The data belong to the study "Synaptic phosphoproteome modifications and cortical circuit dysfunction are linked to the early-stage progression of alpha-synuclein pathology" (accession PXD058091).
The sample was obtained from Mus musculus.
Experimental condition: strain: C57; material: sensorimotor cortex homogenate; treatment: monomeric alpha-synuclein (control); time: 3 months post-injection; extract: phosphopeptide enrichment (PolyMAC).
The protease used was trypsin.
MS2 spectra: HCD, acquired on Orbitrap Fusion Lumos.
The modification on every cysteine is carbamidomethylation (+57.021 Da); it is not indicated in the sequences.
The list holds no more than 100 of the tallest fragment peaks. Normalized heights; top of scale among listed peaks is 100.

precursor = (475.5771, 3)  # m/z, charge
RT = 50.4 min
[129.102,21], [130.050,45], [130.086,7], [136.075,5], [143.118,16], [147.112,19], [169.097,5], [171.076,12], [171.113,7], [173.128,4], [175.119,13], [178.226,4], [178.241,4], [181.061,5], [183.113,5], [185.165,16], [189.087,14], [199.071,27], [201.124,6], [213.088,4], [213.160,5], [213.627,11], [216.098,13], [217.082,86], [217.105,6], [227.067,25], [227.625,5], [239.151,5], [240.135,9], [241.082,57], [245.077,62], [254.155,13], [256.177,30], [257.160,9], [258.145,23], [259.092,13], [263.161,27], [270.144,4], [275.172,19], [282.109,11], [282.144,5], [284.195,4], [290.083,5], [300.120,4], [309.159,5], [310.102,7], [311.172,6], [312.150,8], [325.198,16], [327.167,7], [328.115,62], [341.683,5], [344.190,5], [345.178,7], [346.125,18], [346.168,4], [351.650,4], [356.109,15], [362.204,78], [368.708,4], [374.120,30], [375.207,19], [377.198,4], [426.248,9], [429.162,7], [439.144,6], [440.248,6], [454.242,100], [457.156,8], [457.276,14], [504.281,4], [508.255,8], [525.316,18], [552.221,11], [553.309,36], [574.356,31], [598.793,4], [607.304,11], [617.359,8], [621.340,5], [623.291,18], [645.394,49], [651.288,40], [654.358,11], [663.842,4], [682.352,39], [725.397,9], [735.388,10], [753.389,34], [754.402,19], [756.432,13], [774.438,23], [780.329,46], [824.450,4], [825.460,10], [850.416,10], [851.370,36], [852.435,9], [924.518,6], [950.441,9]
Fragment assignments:
147.11	y1 +K
275.17	y2 +Q
362.20	y3 +S
574.36	y5 +VL
645.39	y6 +A
774.44	y7 +E
256.18	b2 +RV
552.22	b4 +S(ph)E
651.29	b5 +V
780.33	b6 +E
851.37	b7 +A
950.44	b8 +V
129.10	y1-H2O
130.09	y1-NH3
257.16	y2-H2O
258.15	y2-NH3
344.19	y3-H2O
345.18	y3-NH3
457.28	y4-H2O
756.43	y7-H2O
239.15	b2-NH3
325.20	b3-H3PO4
454.24	b4-H3PO4
227.63	b4-H3PO4++
553.31	b5-H3PO4
682.35	b6-H3PO4
341.68	b6-H3PO4++
753.39	b7-H3PO4
377.20	b7-H3PO4++
623.29	a5
143.12	AV-CO internal
171.11	AV internal
173.13	LS-CO internal
183.11	LS-H2O internal
185.17	VL-CO internal
201.12	LS internal
213.16	VL internal
216.10	SQ internal
284.20	AVL internal
Putative IDs:
1. RVS(ph)EVEAVLSQK, almost certain
Modifications: phosphorylation on S3
Elemental formula: C57H102N17O23P
Monoisotopic mass: 1423.7072 Da
Precursor error: +1.6 ppm
Share of listed intensity explained: 49%
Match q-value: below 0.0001
Protein: Citron Rho-interacting kinase (Cit, P49025)
Taxon: Mus musculus
Neutral mass: 1423.709 Da